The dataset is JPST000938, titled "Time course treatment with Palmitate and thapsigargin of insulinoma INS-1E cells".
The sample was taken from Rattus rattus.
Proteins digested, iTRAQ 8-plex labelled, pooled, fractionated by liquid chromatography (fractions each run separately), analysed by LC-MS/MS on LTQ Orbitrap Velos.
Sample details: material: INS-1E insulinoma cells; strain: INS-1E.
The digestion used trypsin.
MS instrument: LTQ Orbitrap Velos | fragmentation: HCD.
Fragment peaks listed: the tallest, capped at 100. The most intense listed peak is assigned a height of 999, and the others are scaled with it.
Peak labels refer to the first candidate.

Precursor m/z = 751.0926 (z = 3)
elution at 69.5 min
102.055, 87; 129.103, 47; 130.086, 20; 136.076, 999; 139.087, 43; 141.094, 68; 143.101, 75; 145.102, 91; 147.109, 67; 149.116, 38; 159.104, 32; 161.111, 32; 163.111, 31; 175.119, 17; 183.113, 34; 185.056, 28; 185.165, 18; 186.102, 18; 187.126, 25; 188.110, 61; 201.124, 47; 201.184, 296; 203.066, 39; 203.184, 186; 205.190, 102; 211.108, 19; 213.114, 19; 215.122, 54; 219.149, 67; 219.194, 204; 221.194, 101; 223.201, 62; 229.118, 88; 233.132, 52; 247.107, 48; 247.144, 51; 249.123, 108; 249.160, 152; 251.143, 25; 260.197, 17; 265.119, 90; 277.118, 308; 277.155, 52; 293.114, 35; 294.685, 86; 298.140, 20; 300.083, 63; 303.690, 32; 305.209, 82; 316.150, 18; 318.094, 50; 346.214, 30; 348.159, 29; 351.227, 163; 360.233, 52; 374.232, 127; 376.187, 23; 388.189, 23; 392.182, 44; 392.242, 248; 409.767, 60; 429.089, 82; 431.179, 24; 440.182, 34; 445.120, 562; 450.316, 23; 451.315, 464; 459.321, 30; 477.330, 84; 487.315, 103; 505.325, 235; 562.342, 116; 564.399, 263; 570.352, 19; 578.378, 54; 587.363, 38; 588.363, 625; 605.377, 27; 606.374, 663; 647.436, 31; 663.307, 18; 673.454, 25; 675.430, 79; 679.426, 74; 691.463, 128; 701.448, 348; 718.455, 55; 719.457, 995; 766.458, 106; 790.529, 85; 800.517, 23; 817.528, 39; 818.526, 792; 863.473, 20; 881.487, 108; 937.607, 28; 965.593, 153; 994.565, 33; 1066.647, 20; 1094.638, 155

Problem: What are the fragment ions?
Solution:
y(1)	451.32
y(2)	564.40
y(3)	679.43
y(4)	766.46
y(5)	881.49
y(6)	994.57
b(1)	392.24
b(2)	505.33
b(3)	606.37
b(4)	719.46
b(5)	818.53
b(6)	965.59
b(7)	1094.64
y(5)-H2O	863.47
b(2)-H2O	487.32
b(3)-H2O	588.36
b(4)-H2O	701.45
b(5)-H2O	800.52
a(2)	477.33
a(3)	578.38
a(4)	691.46
a(5)	790.53
a(6)	937.61
a(7)	1066.65
int. DS-H2O	185.06
int. LD-CO	201.12
int. DS	203.07
int. VF-CO	219.15
int. LD	229.12
int. VF	247.14
int. FE-CO	249.12
int. YL-CO	249.16
int. EY-CO	265.12
int. FE	277.12
int. YL	277.16
int. EY	293.11
int. LDS-H2O	298.14
int. DSD-H2O	300.08
int. LDS	316.15
int. DSD	318.09
int. LVF	360.23
int. VFE	376.19
int. YLD	392.18
int. LDSD	431.18
int. FEY	440.18
imm E	102.06
imm Y	136.08
intact tag	305.21

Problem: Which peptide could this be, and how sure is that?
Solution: {"(itraq8)-SLTLVFEYLDSDLK(itraq8)": "high, 99%"}

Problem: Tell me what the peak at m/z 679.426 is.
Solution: m/z 679.426 is y(3): the last 3 residues (DLK), charge 1+.

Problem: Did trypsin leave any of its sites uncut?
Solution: None present.